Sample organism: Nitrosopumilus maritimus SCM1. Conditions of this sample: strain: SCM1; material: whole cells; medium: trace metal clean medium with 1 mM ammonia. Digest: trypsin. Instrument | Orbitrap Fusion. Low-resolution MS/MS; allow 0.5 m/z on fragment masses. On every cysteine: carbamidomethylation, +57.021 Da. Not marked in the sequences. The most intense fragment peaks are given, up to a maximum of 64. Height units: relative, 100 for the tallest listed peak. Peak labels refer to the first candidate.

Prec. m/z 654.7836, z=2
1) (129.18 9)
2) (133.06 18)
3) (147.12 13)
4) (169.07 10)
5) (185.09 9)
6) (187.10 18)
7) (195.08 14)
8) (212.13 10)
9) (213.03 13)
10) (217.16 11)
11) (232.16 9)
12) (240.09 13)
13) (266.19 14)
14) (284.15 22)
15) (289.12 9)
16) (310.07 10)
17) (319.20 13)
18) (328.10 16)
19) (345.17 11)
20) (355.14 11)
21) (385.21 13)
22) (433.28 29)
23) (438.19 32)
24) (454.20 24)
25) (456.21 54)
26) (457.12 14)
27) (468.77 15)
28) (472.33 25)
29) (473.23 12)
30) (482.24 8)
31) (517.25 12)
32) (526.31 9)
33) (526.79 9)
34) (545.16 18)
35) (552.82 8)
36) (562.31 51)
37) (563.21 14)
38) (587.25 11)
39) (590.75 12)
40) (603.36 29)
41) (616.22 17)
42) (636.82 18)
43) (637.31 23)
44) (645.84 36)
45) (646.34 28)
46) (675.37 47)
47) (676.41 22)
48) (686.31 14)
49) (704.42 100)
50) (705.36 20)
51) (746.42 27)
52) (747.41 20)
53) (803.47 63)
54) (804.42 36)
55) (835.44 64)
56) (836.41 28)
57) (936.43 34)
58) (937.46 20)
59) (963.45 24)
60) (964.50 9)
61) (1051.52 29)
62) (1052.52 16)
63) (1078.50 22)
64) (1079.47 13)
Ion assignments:
147.12	y1 +K
284.15	y2 +H
385.21	y3 +T
472.33	y4 +S
603.36	y5 +M
704.42	y6 +T
835.44	y7 +M
936.43	y8 +T
468.77	y8²⁺
1051.52	y9 +D
526.31	y9²⁺
187.10	b2 +EG
129.18	y1-H2O
266.19	y2-H2O
169.07	b2-H2O
240.09	b3-H2O
355.14	b4-H2O
456.21	b5-H2O
587.25	b6-H2O
345.17	a4
645.84	precursor-H2O²⁺
457.12	b5-H2O 13C
705.36	y6 13C
836.41	y7 13C
937.46	y8 13C
1052.52	y9 13C
Possible sequences:
1. EGADTMTMSTHK 0.99
Modified residues: none | Calculated mass: 1307.5486 Da | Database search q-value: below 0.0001 | From protein: Serine hydroxymethyltransferase (glyA, A9A3Y9) | Protein positions: 227-238 | Observed mass: 1307.553 Da | Residues whose order the peaks leave open: E1-G2